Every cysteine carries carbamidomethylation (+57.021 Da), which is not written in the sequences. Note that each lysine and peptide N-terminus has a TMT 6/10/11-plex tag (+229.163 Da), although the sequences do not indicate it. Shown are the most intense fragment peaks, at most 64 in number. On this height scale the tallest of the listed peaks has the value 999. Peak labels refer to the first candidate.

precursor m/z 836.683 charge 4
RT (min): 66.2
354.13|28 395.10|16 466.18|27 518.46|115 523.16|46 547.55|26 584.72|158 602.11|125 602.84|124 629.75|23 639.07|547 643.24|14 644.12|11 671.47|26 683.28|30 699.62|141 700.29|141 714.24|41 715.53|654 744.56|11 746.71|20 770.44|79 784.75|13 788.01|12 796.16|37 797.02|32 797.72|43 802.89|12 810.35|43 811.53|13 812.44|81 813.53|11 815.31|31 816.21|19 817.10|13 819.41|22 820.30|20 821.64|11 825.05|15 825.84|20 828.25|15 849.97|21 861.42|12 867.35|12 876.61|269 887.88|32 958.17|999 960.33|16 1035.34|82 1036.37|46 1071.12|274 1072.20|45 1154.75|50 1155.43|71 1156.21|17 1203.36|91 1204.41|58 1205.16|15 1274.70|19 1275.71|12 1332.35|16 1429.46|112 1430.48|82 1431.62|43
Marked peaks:
- 466.18: y4
- 523.16: y5 +G
- 683.28: y6 +C
- 796.16: y7 +L
- 1035.34: y10 +PAA
- 518.46: y10 2+
- 1203.36: y12 +PA
- 1429.46: y14 +PE
- 715.53: y14 2+
- 699.62: b11 2+
- 812.44: b13 2+ +PQ
- 876.61: b14 2+ +Q
- 958.17: b15 2+ +Y
- 1071.12: b17 2+ +PE
- 602.11: b3-H2O or y12 2+
- 1036.37: y10 M+1
- 1204.41: y12 M+1
- 1430.48: y14 M+1
First choice: SFREPAPAEALPQQYPEPAPAALCGPPPR (secure)
Theoretical neutral mass: 3342.7022 Da
Share of listed intensity explained: 62%
Backbone bonds with an ion: 10 of 28
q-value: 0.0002
Species: Mus musculus
Residues the ladder does not order: S1-L11, P12-Q13, P16-E17, P18-A19, P20-A22, P26-R29

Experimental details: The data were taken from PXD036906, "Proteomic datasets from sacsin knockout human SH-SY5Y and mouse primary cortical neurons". The sample was prepared from Mus musculus. The proteins had been digested by trypsin. Dissociation method: CID. The fragment scans are low resolution (about ±0.5 m/z).